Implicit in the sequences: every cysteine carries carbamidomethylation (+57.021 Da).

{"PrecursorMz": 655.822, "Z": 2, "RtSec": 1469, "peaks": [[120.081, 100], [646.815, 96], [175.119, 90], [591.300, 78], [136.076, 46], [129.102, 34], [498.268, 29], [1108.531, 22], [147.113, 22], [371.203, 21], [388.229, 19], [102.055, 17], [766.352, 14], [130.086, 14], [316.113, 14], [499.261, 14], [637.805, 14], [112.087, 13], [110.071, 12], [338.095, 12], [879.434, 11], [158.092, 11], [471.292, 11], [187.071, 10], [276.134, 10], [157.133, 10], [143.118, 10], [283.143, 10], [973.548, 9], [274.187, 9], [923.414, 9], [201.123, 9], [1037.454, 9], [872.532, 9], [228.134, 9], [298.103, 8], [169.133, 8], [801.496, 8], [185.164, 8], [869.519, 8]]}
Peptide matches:
  EGEVLMLENVR with a sodium ion in place of a proton (+21.982 Da); the site is not settled: 90%
Species: Acetivibrio thermocellus | Measured neutral mass: 1309.629 Da
Peak labels: 102.055 (a1), 112.087 (imm(R-NH3)), 158.092 (y1-NH3), 175.119 (y1), 187.071 (b2), 274.187 (y2), 338.095 (b3), 371.203 (y3-NH3), 388.229 (y3), 499.261 (y4-H2O), 591.300 (y10^2), 646.815 (prec-H2O^2), 923.414 (b8), 973.548 (y8), 1037.454 (b9)

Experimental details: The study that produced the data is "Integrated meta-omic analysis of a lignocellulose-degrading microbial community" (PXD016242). Experimental condition: organism: SEM1b microbial consortium (Ruminiclostridium thermocellum, Coprothermobacter proteolyticus, Methanothermobacter thermautotrophicus and others); material: cells from culture; medium: spruce cellulose medium; time: 18 h. The proteins were cleaved with trypsin. Measured on Q Exactive (HCD).